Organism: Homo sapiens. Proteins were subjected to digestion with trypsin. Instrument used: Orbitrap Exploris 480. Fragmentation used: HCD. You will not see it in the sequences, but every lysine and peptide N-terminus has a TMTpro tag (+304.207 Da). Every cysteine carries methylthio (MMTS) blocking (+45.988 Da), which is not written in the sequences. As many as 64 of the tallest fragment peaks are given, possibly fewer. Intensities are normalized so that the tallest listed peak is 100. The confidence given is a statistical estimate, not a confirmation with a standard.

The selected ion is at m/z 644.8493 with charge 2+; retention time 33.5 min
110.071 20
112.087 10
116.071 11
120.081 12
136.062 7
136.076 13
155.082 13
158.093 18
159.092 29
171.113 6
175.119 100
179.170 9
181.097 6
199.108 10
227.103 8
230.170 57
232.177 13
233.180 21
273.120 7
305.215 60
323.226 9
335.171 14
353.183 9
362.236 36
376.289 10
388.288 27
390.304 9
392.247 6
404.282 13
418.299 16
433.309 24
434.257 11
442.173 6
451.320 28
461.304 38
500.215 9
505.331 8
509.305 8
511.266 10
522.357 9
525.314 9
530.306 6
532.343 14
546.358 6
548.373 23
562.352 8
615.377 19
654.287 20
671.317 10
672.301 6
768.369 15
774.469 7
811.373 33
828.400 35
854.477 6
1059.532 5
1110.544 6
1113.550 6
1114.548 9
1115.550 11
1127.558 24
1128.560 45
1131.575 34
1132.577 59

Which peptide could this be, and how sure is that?
GVPGPTWDR 0.98

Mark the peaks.
y1 175.119
whole tag 305.215
b2 461.304
b1 362.236
y7 828.400
y7-17 811.373
Imm-W 159.092
a2 433.309
internal PGPTWD 654.287
b4 615.377
y1-17 158.093
Imm-R-17 112.087
internal PGPT 353.183
internal PTWD 500.215
y2-17 273.120

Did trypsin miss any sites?
No, none.

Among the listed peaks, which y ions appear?
y1 and y7.

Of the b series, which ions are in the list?
b1, b2 and b4.